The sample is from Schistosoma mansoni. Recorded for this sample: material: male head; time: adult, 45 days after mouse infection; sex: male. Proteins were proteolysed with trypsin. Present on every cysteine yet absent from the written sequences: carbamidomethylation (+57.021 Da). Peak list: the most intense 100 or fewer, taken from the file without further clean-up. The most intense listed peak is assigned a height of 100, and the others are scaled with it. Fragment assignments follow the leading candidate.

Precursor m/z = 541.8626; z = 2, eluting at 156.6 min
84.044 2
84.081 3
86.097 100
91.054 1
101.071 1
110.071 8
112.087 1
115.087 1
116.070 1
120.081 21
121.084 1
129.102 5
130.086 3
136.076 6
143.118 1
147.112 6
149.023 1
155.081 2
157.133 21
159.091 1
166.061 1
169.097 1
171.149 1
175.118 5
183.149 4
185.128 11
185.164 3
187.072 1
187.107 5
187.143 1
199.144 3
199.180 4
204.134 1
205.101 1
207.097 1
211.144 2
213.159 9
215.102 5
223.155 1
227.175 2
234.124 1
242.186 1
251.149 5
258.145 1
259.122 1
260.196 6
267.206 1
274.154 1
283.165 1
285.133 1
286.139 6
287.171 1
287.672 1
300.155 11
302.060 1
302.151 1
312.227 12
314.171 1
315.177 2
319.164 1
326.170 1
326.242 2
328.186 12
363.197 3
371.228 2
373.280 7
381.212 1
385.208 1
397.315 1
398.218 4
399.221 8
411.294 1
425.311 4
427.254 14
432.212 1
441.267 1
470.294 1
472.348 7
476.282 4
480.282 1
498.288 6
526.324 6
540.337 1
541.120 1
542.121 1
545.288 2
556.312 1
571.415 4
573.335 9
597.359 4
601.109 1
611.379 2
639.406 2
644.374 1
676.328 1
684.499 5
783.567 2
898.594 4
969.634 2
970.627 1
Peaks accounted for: 147.112 is y1 +K; 260.196 is y2 +L; 373.280 is y3 +L; 472.348 is y4 +V; 571.415 is y5 +V; 684.499 is y6 +L; 783.567 is y7 +V; 898.594 is y8 +D; 969.634 is y9 +A; 185.128 is b2 +IA; 300.155 is b3 +D; 399.221 is b4 +V; 611.379 is b6 +LV; 129.102 is y1-18; 130.086 is y1-17; 242.186 is y2-18; 381.212 is b4-18; 157.133 is a2; 371.228 is a4; 171.149 is internal VV-28; 185.164 is internal VL-28; 187.072 is internal AD; 187.107 is internal DV-28; 199.144 is internal VV; 199.180 is internal LL-28; 213.159 is internal VL; 215.102 is internal DV; 227.175 is internal LL; 286.139 is internal ADV; 312.227 is internal VLV; 326.242 is internal VLL; 328.186 is internal DVL; 411.294 is internal VLVV; 425.311 is internal LVVL; 427.254 is internal DVLV; 84.081 is immonium K-17; 86.097 is immonium L/I
Peptide call: IADVLVVLLK 0.99
PTMs: none
Theoretical neutral mass: 1081.7111 Da
Mass error: -0.4 ppm
Matched intensity: 68%
Bonds covered: 9 of 9
Neutral mass: 1081.711 Da
Order taken from the database: none